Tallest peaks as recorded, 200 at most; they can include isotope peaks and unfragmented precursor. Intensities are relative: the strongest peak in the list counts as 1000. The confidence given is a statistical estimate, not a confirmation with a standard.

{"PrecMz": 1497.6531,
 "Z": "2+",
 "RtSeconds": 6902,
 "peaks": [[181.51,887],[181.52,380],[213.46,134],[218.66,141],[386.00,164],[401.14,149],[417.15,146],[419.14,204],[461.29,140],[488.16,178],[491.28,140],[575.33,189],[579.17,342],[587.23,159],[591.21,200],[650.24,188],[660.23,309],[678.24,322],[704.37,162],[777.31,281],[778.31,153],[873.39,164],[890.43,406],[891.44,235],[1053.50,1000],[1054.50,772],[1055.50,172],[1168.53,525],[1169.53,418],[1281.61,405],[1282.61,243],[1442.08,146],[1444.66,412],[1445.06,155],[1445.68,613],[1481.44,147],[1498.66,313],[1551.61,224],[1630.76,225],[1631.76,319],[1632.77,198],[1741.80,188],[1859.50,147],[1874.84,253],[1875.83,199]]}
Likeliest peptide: SSDEC[Carbamidomethyl]VVALC[Carbamidomethyl]DQWYLDYGEENWKK - confident, 99%
Theoretical neutral mass: 2993.2848 Da; Share of listed intensity explained: 62%; Bond coverage: 13 of 23; Organism: Homo sapiens; Neutral mass: 2993.292 Da
Marked peaks:
1053.50 → y(8)
1054.50 → y(8) isotope
1168.53 → y(9)
1169.53 → y(9) isotope
1444.66 → y(11)
890.43 → y(7)
1281.61 → y(10)
579.17 → b(5)
678.24 → b(6)
1631.76 → y(12) isotope
660.23 → b(6)-18
777.31 → b(7)
1282.61 → y(10) isotope
891.44 → y(7) isotope
1630.76 → y(12)
419.14 → b(4)
1632.77 → y(12) 2nd isotope
575.33 → y(4)
1741.80 → y(13)-17
650.24 → a(6)
1055.50 → y(8) 2nd isotope
704.37 → y(5)
778.31 → b(7) isotope
401.14 → b(4)-18
461.29 → y(3)

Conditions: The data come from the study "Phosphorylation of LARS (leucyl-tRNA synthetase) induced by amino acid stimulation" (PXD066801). Species sampled: Homo sapiens. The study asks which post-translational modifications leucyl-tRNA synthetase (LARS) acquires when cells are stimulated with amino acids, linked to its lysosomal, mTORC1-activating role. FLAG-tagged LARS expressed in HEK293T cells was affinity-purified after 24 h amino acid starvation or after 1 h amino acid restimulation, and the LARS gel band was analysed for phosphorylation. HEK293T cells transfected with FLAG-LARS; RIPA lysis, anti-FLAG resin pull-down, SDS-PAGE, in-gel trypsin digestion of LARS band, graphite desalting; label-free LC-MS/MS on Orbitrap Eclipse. Experimental condition: strain: HEK293T; material: cells; genotype: overexpression of FLAG-tagged LARS; extract: anti-FLAG affinity purification, in-gel digest of LARS band. Digested with trypsin. The mass spectrometer used for acquisition was Orbitrap Eclipse.